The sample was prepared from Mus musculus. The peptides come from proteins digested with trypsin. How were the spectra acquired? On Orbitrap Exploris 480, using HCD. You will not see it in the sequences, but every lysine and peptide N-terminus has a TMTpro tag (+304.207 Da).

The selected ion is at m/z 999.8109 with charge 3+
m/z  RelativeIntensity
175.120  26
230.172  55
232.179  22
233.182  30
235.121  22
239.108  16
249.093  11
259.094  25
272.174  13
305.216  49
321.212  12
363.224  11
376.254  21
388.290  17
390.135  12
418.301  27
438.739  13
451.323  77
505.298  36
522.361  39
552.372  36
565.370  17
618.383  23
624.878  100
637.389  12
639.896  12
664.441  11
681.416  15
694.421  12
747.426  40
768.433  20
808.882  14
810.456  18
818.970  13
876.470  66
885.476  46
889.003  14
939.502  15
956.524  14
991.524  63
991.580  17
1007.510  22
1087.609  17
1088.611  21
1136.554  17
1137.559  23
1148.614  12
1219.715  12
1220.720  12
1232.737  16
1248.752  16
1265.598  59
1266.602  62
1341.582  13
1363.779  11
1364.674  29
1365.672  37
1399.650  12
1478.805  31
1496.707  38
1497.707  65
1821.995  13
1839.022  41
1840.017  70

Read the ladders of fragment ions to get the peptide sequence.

Given a precursor m/z of 999.8109 and a charge of 3+, the neutral mass equals 2996.411 Da.

Beginning at water plus a proton (19.018), read the y ions from the C-terminus:
y1 451.323: +432.305 = K(+304.21)
y2 552.372: +101.049 = T
y3 681.416: +129.044 = E
y4 810.456: +129.040 = E
y5 939.502: +129.046 = E
y 1399.650: +460.148 = an unassigned stretch
y 1496.707: +97.057 = P
Whole peptide (MH+) minus the last y ion: 1500.71 = an unassigned stretch

b series, N-terminal end first, starting from the mass of a proton (1.007):
b1 376.254: +375.247 = A with the terminal +304.21
b2 505.298: +129.044 = E
b3 618.383: +113.085 = L/I
b4 747.426: +129.043 = E
b5 876.470: +129.044 = E
b6 1007.510: +131.040 = M
b7 1136.554: +129.044 = E
b8 1265.598: +129.044 = E
b9 1364.674: +99.076 = V

Given the precursor mass, the b ion at 1364.674 and the y ion at 1496.707 break bonds that are 137.04 apart: H

So far the sequence reads AELEEMEEVHP[460.148 Da]EEETK, with masses in place of the unread parts. I and L are not distinguished.

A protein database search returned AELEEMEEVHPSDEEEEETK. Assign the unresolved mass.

SDEE weighs 460.144, for the gap of 460.148.
Calculated mass 2996.394 Da; observed 2996.411 Da.

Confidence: 0.99
Explained peaks:
mz,ion
451.323,y1 +K
552.372,y2 +T
681.416,y3 +E
810.456,y4 +E
939.502,y5 +E
1399.650,y9
1496.707,y10 +P
376.254,b1 +A
505.298,b2 +E
618.383,b3 +L
747.426,b4 +E
876.470,b5 +E
1007.510,b6 +M
1136.554,b7 +E
1265.598,b8 +E
1364.674,b9 +V
390.135,int(EEM)
305.216,whole tag
1137.559,b7 iso1
1266.602,b8 iso1
1365.672,b9 iso1
1497.707,y10 iso1